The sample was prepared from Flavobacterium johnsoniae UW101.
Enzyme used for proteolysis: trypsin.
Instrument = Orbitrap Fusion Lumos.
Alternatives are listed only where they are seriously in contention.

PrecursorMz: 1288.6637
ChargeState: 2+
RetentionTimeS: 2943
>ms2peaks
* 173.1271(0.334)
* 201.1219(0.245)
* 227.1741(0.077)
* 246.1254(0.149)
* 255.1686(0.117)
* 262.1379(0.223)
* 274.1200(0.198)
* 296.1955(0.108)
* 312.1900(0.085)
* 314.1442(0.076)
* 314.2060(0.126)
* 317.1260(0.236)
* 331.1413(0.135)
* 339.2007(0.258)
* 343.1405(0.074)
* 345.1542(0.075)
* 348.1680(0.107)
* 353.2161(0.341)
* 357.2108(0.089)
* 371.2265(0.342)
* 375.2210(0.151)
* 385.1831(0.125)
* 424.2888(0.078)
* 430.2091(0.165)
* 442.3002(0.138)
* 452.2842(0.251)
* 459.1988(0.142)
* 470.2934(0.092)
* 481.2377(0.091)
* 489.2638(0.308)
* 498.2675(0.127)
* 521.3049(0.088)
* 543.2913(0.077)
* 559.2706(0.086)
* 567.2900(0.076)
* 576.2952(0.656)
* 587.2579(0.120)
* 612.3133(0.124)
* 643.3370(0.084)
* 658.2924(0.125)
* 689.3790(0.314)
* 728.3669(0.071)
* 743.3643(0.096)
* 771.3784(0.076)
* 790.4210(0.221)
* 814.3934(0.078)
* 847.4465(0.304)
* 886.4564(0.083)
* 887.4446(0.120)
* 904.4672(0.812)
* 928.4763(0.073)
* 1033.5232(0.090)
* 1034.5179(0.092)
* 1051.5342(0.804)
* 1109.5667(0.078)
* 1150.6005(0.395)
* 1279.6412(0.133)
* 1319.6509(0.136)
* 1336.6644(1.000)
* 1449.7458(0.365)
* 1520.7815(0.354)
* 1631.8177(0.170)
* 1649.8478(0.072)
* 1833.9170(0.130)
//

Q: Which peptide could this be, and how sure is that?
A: SILGVC[Carbamidomethyl]LGQQAIGEVFGGTLSNLDK
P(correct): 99%

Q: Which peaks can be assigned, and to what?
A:
262.1379  y2
375.2210  y3
489.2638  y4
576.2952  y5
689.3790  y6
790.4210  y7
847.4465  y8
904.4672  y9
1051.5342  y10
1150.6005  y11
1279.6412  y12
1336.6644  y13
1449.7458  y14
1520.7815  y15
1833.9170  y18
201.1219  b2
314.2060  b3
371.2265  b4
470.2934  b5
928.4763  b9
357.2108  y3-H2O
559.2706  y5-NH3
886.4564  y9-H2O
887.4446  y9-NH3
1033.5232  y10-H2O
1631.8177  y16-NH3
296.1955  b3-H2O
353.2161  b4-H2O
452.2842  b5-H2O
612.3133  b6-H2O
1109.5667  b11-H2O
173.1271  a2
442.3002  a5
227.1741  internal IL
246.1254  internal C[Carbamidomethyl]L-CO
274.1200  internal C[Carbamidomethyl]L
314.1442  internal GQQ
317.1260  internal GVC[Carbamidomethyl]
331.1413  internal C[Carbamidomethyl]LG
385.1831  internal GQQA
430.2091  internal LGVC[Carbamidomethyl]
459.1988  internal C[Carbamidomethyl]LGQ
1034.5179  y10-H2O 13C